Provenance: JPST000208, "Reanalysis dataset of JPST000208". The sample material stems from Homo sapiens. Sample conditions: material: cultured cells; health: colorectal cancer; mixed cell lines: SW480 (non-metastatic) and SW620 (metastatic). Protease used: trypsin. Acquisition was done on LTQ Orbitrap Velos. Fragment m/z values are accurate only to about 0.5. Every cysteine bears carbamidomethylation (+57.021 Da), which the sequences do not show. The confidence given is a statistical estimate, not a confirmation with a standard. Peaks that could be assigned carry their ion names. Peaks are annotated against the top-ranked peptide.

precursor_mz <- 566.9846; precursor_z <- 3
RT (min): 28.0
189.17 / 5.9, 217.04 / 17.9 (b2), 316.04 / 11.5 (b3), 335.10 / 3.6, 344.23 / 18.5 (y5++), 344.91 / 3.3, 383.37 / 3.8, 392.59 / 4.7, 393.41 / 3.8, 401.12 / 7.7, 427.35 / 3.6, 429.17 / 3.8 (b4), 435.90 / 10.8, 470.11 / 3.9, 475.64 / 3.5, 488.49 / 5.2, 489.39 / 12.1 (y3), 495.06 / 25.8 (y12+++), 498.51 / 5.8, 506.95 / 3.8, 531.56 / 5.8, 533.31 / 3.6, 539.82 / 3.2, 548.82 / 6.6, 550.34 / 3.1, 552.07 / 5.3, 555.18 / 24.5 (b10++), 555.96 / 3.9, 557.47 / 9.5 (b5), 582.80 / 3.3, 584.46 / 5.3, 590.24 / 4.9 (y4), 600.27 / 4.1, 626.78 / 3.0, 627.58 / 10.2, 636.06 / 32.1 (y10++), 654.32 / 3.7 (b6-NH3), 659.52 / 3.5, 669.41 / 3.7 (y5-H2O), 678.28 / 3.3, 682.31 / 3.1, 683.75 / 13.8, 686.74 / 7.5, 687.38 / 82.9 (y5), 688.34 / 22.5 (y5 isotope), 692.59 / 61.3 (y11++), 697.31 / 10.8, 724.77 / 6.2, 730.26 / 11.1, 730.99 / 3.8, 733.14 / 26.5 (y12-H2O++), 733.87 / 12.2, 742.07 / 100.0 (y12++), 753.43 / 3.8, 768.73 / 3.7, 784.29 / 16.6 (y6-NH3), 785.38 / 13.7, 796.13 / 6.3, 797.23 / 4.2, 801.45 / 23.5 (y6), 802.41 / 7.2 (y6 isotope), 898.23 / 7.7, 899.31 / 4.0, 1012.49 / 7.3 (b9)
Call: SEVIKNNLNPTWKR
Probability: 99%
Elemental formula: C75H123N23O22
Calculated monoisotopic mass: 1697.9213 Da
Precursor mass error: +6.3 ppm
Bonds covered: 8 of 13
From protein: Copine-1 (CPNE1, Q99829)
Position in protein: 178-191